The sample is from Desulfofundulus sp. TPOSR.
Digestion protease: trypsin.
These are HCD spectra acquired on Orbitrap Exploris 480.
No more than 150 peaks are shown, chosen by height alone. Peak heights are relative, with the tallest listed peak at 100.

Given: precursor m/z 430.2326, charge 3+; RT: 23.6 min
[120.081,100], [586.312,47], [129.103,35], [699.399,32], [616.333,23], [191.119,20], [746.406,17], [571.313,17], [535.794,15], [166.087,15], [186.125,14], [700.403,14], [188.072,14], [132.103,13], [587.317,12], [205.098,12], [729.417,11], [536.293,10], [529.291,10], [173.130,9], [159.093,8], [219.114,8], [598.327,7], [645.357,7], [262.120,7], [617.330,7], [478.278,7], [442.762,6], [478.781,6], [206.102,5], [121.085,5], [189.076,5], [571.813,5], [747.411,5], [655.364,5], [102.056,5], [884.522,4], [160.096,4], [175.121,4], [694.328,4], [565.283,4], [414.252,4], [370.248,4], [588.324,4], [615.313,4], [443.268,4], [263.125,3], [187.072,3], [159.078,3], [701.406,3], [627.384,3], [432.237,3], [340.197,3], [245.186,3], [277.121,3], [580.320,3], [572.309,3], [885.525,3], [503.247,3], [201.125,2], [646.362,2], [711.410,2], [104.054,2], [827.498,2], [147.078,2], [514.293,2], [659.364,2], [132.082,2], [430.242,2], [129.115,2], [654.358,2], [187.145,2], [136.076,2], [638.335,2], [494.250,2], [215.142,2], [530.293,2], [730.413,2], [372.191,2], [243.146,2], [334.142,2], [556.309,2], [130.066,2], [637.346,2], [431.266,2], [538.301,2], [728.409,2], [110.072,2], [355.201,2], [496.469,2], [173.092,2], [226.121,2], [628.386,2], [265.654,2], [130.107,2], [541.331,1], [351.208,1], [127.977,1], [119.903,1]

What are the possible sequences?
FADAGKIGPWAR (prob. 99%)

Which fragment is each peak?
immonium F	120.081
immonium F 13C	121.085
immonium R	129.115
internal-AD-CO	159.078
immonium W	159.093
y1	175.121
internal-GK	186.125
internal-AD	187.072
a2	191.119
b2	219.114
b3	334.142
internal-AGKI	370.248
b8-NH3^2	372.191
y7^2	414.252
y3	432.237
y8^2	442.762
y8^2 13C	443.268
y9^2	478.278
y9^2 13C	478.781
y4	529.291
y4 13C	530.293
y10^2	535.794
y10^2 13C	536.293
y11^2	571.313
y11^2 13C	571.813
y5	586.312
y5 13C	587.317
y5 13C2	588.324
y6	699.399
y6 13C	700.403
y6 13C2	701.406
y7	827.498
y8	884.522
y8 13C	885.525

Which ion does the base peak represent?
Peak at m/z 120.081, assigned immonium F: the immonium ion of phenylalanine.

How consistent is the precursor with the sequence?
The theoretical m/z is 430.2314, which gives an error of +2.8 ppm.